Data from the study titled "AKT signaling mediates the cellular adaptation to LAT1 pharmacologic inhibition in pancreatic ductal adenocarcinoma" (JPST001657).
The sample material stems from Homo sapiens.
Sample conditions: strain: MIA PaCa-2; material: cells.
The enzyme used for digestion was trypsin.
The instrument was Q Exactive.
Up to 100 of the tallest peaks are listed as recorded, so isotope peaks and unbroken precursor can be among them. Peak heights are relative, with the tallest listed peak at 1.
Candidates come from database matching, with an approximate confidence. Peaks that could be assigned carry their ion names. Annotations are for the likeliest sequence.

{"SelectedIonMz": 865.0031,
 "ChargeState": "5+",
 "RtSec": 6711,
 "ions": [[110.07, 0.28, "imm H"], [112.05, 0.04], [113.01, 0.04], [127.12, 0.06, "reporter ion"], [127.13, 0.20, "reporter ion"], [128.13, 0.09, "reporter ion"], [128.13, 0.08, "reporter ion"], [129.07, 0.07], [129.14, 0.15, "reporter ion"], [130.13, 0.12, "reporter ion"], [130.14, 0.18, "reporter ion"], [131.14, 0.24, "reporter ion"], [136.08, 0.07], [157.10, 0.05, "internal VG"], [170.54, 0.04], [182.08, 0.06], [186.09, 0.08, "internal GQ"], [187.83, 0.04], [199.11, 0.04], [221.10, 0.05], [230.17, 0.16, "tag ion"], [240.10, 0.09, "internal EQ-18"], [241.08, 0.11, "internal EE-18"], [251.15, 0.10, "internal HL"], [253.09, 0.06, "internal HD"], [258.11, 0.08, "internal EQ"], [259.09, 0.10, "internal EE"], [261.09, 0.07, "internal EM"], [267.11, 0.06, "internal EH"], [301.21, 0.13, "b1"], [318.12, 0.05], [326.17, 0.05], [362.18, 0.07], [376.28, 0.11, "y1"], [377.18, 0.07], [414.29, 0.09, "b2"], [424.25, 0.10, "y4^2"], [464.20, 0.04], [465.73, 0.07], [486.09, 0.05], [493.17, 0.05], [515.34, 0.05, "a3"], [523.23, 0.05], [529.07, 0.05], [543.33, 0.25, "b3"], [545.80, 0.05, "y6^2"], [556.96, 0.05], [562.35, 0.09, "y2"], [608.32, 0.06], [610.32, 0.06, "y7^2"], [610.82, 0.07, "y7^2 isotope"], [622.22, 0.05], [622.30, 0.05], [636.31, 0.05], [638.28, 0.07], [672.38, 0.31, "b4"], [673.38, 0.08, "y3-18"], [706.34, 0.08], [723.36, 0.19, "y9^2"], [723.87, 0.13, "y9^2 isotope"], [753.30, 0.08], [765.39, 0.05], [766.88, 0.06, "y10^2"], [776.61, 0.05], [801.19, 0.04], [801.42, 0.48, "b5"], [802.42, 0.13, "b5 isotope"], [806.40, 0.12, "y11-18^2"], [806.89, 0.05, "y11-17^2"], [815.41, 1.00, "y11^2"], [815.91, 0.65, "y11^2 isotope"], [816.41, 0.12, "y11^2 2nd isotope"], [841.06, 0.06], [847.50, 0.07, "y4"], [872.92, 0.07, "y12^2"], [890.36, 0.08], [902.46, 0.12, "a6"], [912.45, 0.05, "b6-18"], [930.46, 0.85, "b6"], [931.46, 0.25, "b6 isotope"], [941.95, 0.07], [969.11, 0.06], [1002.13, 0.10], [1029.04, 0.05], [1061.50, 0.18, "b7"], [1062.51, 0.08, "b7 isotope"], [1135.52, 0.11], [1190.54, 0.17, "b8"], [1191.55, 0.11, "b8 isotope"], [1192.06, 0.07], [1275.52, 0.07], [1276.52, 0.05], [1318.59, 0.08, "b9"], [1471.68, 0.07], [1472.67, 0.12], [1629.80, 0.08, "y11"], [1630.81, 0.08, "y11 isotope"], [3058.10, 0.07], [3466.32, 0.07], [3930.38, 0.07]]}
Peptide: [TMT6plex]-ALEEEEMEQVGQAEHLEEEHDPSPEEQDREWK[TMT6plex], confident
Mods: a TMT 6/10/11-plex tag on the N-terminus and a TMT 6/10/11-plex tag on K32; Calculated mass: 4319.9806 Da; Precursor error: -0.4 ppm; Share of listed intensity explained: 76%; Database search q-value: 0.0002; From protein: Golgi integral membrane protein 4 (GOLIM4, O00461); Protein positions: 342-373; Organism: Homo sapiens; Neutral mass: 4319.979 Da